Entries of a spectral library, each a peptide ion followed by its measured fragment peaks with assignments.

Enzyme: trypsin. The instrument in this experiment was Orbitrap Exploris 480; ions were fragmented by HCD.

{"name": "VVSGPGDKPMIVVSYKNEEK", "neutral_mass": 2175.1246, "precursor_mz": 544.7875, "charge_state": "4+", "ions": [[435.736, 100], [870.465, 25], [171.149, 20, "a2"], [191.084, 17], [645.355, 14], [129.102, 11, "y1-H2O"], [219.079, 11], [773.413, 10], [897.427, 9, "y7"], [427.223, 8], [226.118, 8], [862.388, 8], [146.063, 8], [204.134, 7], [200.139, 7], [147.112, 6, "y1"], [957.498, 6], [201.123, 6], [996.494, 6, "y8"], [199.144, 6, "b2"], [883.432, 6], [513.313, 6], [479.252, 6], [660.001, 5, "y18+++"], [185.092, 4], [756.386, 4], [431.698, 4], [431.259, 4], [611.983, 4, "y16+++"], [175.118, 4], [667.338, 4], [770.347, 4], [554.256, 4], [341.145, 4], [741.398, 4], [130.086, 3, "y1-NH3"], [982.501, 3], [530.328, 3], [810.392, 3, "y6"], [110.071, 3], [115.086, 3], [136.075, 3, "imm(Y)"], [229.118, 2], [574.250, 2], [519.240, 2, "y4"], [1095.565, 2, "y9"], [690.292, 2], [157.097, 2], [630.989, 2, "y17+++"], [439.733, 2], [198.123, 2], [440.209, 2, "y7-H2O++"], [317.218, 2], [627.357, 2], [647.333, 2, "y5"], [878.460, 2], [787.429, 2], [639.769, 2], [535.767, 2], [449.218, 2, "y7++"], [498.754, 2, "y8++"], [228.133, 2], [186.123, 2], [542.248, 2], [725.814, 2], [258.143, 1, "y2-H2O"], [143.081, 1], [658.292, 1], [739.379, 1], [767.321, 1], [537.229, 1], [120.081, 1], [356.196, 1], [276.155, 1, "y2"], [256.129, 1], [378.205, 1], [183.112, 1], [639.344, 1], [994.493, 1], [796.401, 1], [993.480, 1], [442.226, 1], [853.442, 1], [159.113, 1], [724.361, 1], [187.108, 1], [742.390, 1], [398.203, 1, "internal-PGDK"], [693.802, 1], [497.245, 1], [329.144, 1], [405.702, 1, "y6++"], [167.081, 1], [650.317, 1]]}
Probability correct: 99%

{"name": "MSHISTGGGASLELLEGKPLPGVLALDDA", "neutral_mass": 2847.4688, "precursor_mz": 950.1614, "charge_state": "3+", "ions": [[1116.586, 100, "b23++"], [1228.561, 80, "b13"], [870.455, 78, "y9"], [356.138, 71, "b3"], [990.017, 60, "b20++"], [1341.643, 58, "b14"], [614.784, 58, "b13++"], [469.221, 57, "b4"], [1067.052, 50, "b22++"], [205.082, 47, "y2"], [185.128, 45, "internal-LA"], [1454.732, 42, "b15"], [899.399, 42, "b10"], [1583.770, 42, "b16"], [231.061, 41, "internal-DD"], [254.150, 39, "internal-PGV"], [891.528, 38], [129.102, 37], [671.326, 35, "b14++"], [415.182, 34, "y4-H2O"], [1208.653, 34, "b25++"], [320.108, 33, "y3"], [367.234, 33, "internal-LPGV"], [157.133, 31, "internal-LA-CO"], [433.191, 31, "y4"], [986.431, 30, "b11"], [344.144, 29, "internal-LDD"], [438.271, 28, "internal-PGVLA"], [1080.594, 25, "y11"], [666.382, 25], [504.228, 24, "y5"], [762.485, 24], [155.081, 23, "internal-PG"], [968.415, 23, "b11-H2O"], [300.155, 23, "internal-LEG"], [525.303, 23], [1265.711, 23, "y13"], [638.386, 23], [778.444, 22], [339.239, 22, "internal-KPL"], [781.408, 21], [110.071, 21, "imm(H)"], [229.118, 21, "internal-LD"], [1173.132, 21, "b24++"], [649.404, 20], [1099.511, 20, "b12"], [226.155, 19, "internal-KP"], [493.722, 19, "b11++"], [484.715, 19, "b11-H2O++"], [556.255, 19, "b5"], [1004.611, 18], [617.313, 18, "y6"], [833.526, 18], [541.257, 18, "b12-H2O++"], [243.134, 18, "internal-LE"], [201.123, 18, "internal-IS"], [605.776, 18, "b13-H2O++"], [186.123, 17, "internal-GK"], [413.239, 17, "internal-LLEG"], [1657.816, 17], [528.266, 16], [1394.760, 16, "y14"], [1640.801, 15, "b17"], [441.227, 15, "a4"], [771.345, 15, "b8"], [338.128, 15, "b3-H2O"], [577.369, 15, "internal-PLPGVL"], [828.365, 14, "b9"], [1102.591, 14], [211.144, 14, "internal-PL"], [728.370, 14, "b15++ iso1"], [1081.509, 13, "b12-H2O"], [621.405, 13], [991.534, 13], [885.449, 13], [600.787, 13], [1075.648, 13], [657.311, 12], [639.294, 12, "b6-H2O"], [203.066, 12, "internal-DD-CO"], [727.869, 12, "b15++"], [792.389, 12, "b16++"], [183.149, 12, "internal-PL-CO"], [962.567, 11], [648.407, 11], [464.285, 11, "internal-PLPGV"], [1322.712, 11, "b27++"], [1195.147, 11], [863.393, 11], [410.275, 11], [1061.630, 10], [396.261, 10, "internal-GKPL"], [714.325, 10, "b7"], [1108.080, 10, "b23-NH3++"], [1011.516, 10], [969.431, 9], [551.355, 9, "internal-PGVLAL"], [751.471, 9], [662.324, 9, "b14-H2O++"], [1160.134, 8]]}
Probability correct: 99%